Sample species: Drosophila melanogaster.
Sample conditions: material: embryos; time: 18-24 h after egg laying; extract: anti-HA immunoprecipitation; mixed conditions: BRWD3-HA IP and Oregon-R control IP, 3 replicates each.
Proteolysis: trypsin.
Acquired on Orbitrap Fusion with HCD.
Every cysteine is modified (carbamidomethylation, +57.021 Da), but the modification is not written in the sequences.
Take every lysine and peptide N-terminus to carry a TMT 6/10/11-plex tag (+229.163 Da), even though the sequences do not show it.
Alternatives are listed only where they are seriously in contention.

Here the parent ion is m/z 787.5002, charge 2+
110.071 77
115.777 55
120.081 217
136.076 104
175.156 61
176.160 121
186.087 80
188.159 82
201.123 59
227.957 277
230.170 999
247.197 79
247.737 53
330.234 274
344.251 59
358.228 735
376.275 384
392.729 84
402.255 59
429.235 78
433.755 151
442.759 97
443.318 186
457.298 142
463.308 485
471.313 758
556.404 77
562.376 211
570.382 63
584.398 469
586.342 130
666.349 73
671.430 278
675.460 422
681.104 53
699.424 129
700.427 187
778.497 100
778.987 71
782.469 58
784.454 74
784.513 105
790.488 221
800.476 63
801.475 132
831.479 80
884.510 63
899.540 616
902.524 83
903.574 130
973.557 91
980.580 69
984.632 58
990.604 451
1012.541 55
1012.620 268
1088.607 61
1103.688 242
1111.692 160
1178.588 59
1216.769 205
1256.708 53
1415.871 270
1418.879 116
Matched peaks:
mz,ion
376.275,y1 +K
463.308,y2 +S
562.376,y3 +V
675.460,y4 +L
790.488,y5 +D
903.574,y6 +L
990.604,y7 +S
1103.688,y8 +I
1216.769,y9 +L
358.228,b1 +Q
471.313,b2 +L
584.398,b3 +I
671.430,b4 +S
784.513,b5 +L
899.540,b6 +D
1012.620,b7 +L
1111.692,b8 +V
330.234,a1
443.318,a2
556.404,a3
984.632,a7
778.497,parent-H2O^2+
778.987,parent-NH3^2+
201.123,int IS
429.235,int ISLD
230.170,tag ion
Match: QLISLDLVSK
Posterior probability: 0.99
Close rivals: none found
Modifications: only the fixed ones
Formula: C66[13C]8H130N14[15N]2O20
Precursor error: +0.1 ppm
Bond coverage: 9 of 9
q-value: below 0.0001
From protein: ER membrane protein complex subunit 1 (EMC1, Q9VHY6)
Location: 216-225
Organism: Drosophila melanogaster
Precursor neutral mass: 1572.986 Da
Order not fixed by the main ion series: none